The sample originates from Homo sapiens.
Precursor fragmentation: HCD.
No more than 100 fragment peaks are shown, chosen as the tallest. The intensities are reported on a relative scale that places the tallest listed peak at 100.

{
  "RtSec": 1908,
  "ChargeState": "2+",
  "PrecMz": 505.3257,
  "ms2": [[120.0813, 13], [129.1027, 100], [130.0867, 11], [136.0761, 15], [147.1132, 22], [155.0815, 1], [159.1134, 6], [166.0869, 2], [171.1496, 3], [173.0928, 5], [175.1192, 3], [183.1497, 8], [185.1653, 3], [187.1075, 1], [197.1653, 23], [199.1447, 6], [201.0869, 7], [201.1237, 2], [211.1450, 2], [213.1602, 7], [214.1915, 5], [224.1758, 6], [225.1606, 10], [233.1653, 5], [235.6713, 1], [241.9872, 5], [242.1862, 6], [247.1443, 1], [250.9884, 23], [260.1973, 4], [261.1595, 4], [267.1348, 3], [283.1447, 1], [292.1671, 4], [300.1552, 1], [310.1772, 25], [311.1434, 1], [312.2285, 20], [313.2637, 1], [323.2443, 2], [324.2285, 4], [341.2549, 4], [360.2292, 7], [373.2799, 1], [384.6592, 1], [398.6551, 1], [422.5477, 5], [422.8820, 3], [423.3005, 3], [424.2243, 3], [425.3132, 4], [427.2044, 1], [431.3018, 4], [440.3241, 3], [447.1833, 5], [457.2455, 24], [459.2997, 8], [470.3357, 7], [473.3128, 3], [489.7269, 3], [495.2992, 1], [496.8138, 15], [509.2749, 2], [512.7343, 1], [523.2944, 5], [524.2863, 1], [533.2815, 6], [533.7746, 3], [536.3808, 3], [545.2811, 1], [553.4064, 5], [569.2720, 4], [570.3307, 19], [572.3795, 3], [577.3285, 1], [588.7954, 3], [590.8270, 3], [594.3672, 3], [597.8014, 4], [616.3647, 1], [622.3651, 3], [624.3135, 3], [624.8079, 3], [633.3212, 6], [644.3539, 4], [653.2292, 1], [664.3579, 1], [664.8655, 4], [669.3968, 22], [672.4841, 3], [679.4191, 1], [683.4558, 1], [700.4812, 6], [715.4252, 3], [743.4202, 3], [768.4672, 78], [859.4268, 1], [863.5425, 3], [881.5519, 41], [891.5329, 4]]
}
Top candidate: KIVVLFYK
Reliability: 0.99
Close rivals: nothing close
Mods: none
Mass error: -0.3 ppm
Bonds covered: 7 of 7
Interpreted peaks: imm F at 120.08, y1-H2O at 129.10, y1-NH3 at 130.09, imm Y at 136.08, y1 at 147.11, int VV-CO at 171.15, int IV-CO at 185.17, int VV at 199.14, int IV at 213.16, a2 at 214.19, b2-H2O at 224.18, b2-NH3 at 225.16, int LF-CO at 233.17, b2 at 242.19, int LF at 261.16, y2-H2O at 292.17, y2 at 310.18, int IVV at 312.23, a3 at 313.26, b3-H2O at 323.24, b3-NH3 at 324.23, b3 at 341.25, int VLF at 360.23, b4-NH3 at 423.30, int LFY at 424.22, int IVVL at 425.31, b4 at 440.32, y3 at 457.25, int VVLF at 459.30, precursor-NH3++ at 496.81, int VLFY at 523.29, b5-NH3 at 536.38, b5 at 553.41, y4 at 570.33, y5 at 669.40, a6 at 672.48, b6-NH3 at 683.46, b6 at 700.48, y6 at 768.47, b7 at 863.54, y7 at 881.55